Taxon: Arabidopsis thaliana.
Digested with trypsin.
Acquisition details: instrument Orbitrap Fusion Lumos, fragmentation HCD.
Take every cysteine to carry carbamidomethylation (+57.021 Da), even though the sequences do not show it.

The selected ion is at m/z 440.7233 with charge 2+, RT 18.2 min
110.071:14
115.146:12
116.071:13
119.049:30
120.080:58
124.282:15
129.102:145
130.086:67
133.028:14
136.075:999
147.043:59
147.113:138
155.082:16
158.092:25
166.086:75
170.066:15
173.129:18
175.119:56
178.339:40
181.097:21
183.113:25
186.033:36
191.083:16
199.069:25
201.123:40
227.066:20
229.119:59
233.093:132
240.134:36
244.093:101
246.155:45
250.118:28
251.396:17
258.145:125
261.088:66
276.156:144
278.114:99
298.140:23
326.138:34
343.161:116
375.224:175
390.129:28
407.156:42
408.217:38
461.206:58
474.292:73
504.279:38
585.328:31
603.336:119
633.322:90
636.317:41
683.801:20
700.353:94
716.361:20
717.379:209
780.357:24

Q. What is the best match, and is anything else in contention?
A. YNEVVEK
Estimated confidence: very strong, 99%

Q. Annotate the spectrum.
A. 147.113 -> y1, 276.156 -> y2, 375.224 -> y3, 474.292 -> y4, 603.336 -> y5, 717.379 -> y6, 278.114 -> b2, 407.156 -> b3, 129.102 -> y1-H2O, 130.086 -> y1-NH3, 258.145 -> y2-H2O, 585.328 -> y5-H2O, 700.353 -> y6-NH3, 261.088 -> b2-NH3, 390.129 -> b3-NH3, 250.118 -> a2, 201.123 -> int(EV-CO), 229.119 -> int(EV), 244.093 -> int(NE), 343.161 -> int(NEV), 136.075 -> immonium Y

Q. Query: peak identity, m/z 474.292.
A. The ion y4 gives the peak at m/z 474.292; it corresponds to the last 4 residues (VVEK), charge 1+.

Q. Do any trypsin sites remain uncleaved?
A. Zero.